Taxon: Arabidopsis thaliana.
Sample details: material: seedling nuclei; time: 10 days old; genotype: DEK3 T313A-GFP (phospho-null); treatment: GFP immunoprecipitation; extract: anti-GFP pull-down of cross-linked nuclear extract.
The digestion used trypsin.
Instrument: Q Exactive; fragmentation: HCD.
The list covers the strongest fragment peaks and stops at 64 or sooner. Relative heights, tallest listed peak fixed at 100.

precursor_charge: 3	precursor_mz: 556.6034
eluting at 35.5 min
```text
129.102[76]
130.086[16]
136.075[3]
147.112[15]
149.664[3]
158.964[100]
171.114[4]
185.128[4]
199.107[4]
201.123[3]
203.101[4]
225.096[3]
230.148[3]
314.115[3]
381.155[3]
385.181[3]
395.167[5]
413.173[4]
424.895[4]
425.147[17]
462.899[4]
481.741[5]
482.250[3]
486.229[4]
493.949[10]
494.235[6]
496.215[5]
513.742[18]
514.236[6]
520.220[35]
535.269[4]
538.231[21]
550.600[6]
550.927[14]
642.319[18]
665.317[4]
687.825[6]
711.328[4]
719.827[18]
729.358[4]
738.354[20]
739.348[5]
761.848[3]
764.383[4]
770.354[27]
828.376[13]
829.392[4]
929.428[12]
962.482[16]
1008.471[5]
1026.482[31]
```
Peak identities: y(1) 147.112, y(5) 665.317, y(6) 828.376, y(7) 929.428, y(8) 1026.482, y(8)^2 513.742, y(12)^2 719.827, y(13)^2 770.354, b(2) 230.148, b(6) 642.319, y(1)-18 129.102, y(1)-17 130.086, y(6)-64 764.383, y(8)-64 962.482, y(8)-18 1008.471, y(8)-64^2 481.741, y(12)-64^2 687.825, y(13)-64^2 738.354, y(13)-17^2 761.848, p-64^3 535.269, p-18^3 550.600, p-17^3 550.927, imm(Y) 136.075
Peptide: KTTSSHPTYEEM[Oxidation]IK
Confidence: 99%
Mods: oxidation on M12
Calculated mass: 1666.7872 Da
Precursor mass error: +0.7 ppm
Intensity explained: 55%
Order not fixed by the main ion series: T3-H6, E10-I13